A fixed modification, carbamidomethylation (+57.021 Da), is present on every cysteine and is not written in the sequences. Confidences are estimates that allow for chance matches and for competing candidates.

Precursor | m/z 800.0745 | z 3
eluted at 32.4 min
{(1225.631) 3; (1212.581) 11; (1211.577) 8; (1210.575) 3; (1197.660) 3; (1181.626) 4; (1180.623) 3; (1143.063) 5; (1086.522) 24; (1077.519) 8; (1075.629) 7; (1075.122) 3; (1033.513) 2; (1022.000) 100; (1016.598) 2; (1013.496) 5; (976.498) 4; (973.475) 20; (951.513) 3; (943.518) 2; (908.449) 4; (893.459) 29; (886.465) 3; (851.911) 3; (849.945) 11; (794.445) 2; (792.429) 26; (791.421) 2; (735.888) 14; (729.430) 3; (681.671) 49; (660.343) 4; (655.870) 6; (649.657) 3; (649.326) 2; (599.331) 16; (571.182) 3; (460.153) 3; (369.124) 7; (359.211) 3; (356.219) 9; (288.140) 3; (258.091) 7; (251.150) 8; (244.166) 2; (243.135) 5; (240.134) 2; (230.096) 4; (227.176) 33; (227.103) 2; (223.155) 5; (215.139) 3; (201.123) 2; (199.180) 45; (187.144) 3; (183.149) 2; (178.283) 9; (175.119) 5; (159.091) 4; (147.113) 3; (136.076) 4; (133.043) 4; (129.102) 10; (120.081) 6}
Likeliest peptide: ILEPCSDLCIPFYNVVFRR - high
Matched intensity: 76%; Bonds covered: 11 of 18; Organism: Mus musculus; Measured neutral mass: 2397.202 Da
Annotation:
{(1225.631) 3 ?; (1212.581) 11 ?; (1211.577) 8 ?; (1210.575) 3 ?; (1197.660) 3 y9; (1181.626) 4 y9-NH3+i; (1180.623) 3 y9-NH3; (1143.063) 5 y18^2; (1086.522) 24 y17^2; (1077.519) 8 y17-H2O^2; (1075.629) 7 ?; (1075.122) 3 ?; (1033.513) 2 ?; (1022.000) 100 y16^2; (1016.598) 2 ?; (1013.496) 5 y16-NH3^2; (976.498) 4 ?; (973.475) 20 y15^2; (951.513) 3 ?; (943.518) 2 ?; (908.449) 4 ?; (893.459) 29 y14^2; (886.465) 3 ?; (851.911) 3 ?; (849.945) 11 y13^2; (794.445) 2 ?; (792.429) 26 y12^2; (791.421) 2 ?; (735.888) 14 y11^2; (729.430) 3 ?; (681.671) 49 y16^3; (660.343) 4 ?; (655.870) 6 y10^2; (649.657) 3 ?; (649.326) 2 ?; (599.331) 16 y9^2; (571.182) 3 ?; (460.153) 3 internal PCSD; (369.124) 7 ?; (359.211) 3 ?; (356.219) 9 b3; (288.140) 3 ?; (258.091) 7 internal PC; (251.150) 8 ?; (244.166) 2 ?; (243.135) 5 internal LE; (240.134) 2 ?; (230.096) 4 internal PC-CO; (227.176) 33 b2; (227.103) 2 internal EP; (223.155) 5 ?; (215.139) 3 internal LE-CO; (201.123) 2 ?; (199.180) 45 a2; (187.144) 3 ?; (183.149) 2 ?; (178.283) 9 ?; (175.119) 5 y1; (159.091) 4 ?; (147.113) 3 ?; (136.076) 4 Imm-Y; (133.043) 4 Imm-C(cam); (129.102) 10 ?; (120.081) 6 Imm-F}

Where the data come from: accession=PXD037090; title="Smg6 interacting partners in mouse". Material from Mus musculus was analysed. Sample details: material: chromatoid body from testis; genotype: Smg6 germ-cell conditional knockout (Ngn3-Cre); extract: DDX4 immunoprecipitation (chromatoid body isolation). Cleaved with trypsin. Acquisition: HCD on LTQ Orbitrap Elite.